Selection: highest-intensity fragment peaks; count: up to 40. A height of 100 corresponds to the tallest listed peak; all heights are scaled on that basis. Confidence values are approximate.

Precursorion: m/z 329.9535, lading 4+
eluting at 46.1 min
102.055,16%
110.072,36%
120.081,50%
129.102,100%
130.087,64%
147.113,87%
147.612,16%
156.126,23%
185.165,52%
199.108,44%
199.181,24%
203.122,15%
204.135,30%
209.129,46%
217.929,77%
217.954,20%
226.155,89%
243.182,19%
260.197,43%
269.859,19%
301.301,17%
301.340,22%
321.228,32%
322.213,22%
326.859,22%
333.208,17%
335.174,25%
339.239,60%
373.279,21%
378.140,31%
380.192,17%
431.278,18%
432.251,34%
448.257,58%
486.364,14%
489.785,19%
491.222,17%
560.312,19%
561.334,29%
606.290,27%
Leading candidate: KPIPEEHLILK (near certain, 99%)
Modified residues: none
Formula: C62H105N15O16
Monoisotopic mass: 1315.7864 Da
Error: -1.1 ppm
Explained intensity: 54%
Neutral mass: 1315.785 Da
Order not fixed by the main ion series: K1-P2, P4-H7
Peaks accounted for:
129.102: y1-H2O
226.155: b2
147.113: y1
130.087: y1-NH3
339.239: b3
209.129: b2-NH3
260.197: y2
110.072: H immonium
432.251: y7-H2O++
321.228: b3-H2O
606.290: internal-PEEHL
322.213: b3-NH3
326.859: y8+++
373.279: y3
489.785: y8++
380.192: internal-EHL
102.055: E immonium
486.364: y4

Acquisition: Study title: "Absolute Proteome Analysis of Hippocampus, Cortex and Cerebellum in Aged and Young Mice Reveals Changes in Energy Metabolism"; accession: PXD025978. Sample species: Mus musculus. Brain regions lysed in SDS; MED FASP digestion with LysC then trypsin without cysteine alkylation; LC-MS/MS on Q Exactive HF; MaxQuant analysis with total protein approach quantification. Proteolytic enzyme: trypsin. Run on Q Exactive HF, fragmented with HCD.